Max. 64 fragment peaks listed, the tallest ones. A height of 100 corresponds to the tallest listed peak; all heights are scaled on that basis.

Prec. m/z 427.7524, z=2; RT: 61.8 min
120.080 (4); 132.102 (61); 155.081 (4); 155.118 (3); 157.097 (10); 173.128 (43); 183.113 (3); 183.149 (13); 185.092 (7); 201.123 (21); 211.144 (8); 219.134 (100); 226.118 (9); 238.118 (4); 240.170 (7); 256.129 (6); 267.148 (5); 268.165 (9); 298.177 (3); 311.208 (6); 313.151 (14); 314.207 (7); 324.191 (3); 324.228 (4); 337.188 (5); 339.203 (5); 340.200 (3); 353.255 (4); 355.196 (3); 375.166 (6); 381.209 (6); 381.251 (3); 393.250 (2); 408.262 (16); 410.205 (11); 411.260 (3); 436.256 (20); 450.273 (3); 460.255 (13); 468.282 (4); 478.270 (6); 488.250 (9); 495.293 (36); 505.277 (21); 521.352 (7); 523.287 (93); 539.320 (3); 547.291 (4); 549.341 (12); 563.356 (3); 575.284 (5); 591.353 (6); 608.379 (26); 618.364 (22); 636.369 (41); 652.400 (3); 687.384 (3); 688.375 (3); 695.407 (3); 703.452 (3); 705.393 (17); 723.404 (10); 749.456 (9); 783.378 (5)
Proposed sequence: SPAGPILSI (very strong)
PTMs: none
Mass error: -0.8 ppm
Backbone bonds with an ion: 7 of 8
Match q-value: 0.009
Peak assignments: 219.134 y2+, 523.287 b6+, 132.102 y1+, 636.369 b7+, 495.293 a6+, 608.379 a7+, 618.364 b7-H2O+, 505.277 b6-H2O+, 201.123 y2-H2O+, 436.256 PAGPI internal, 705.393 b8-H2O+, 313.151 b4+, 183.149 PI-CO internal, 549.341 PAGPIL internal, 410.205 b5+, 723.404 b8+, 157.097 a2+, 226.118 PAG internal, 749.456 y8-H2O+, 268.165 GPI internal, 211.144 PI internal, 185.092 b2+, 314.207 y3-H2O+, 256.129 b3+, 339.203 AGPI internal, 155.081 GP internal, 324.228 PIL internal, 238.118 b3-H2O+, 652.400 y7-H2O+, 381.251 GPIL internal, 411.260 PILS internal, 695.407 a8+

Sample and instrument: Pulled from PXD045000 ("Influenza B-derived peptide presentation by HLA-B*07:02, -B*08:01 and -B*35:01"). The sample analysed here came from Homo sapiens. The sample: strain: C1R.B*07:02; material: B-lymphoblastoid cells; genotype: transfected with HLA-B*07:02; treatment: uninfected; extract: HLA class I peptides immunopurified with W6/32 antibody; fraction: pool 2. There was no protease digestion in this experiment. The instrument was Q Exactive.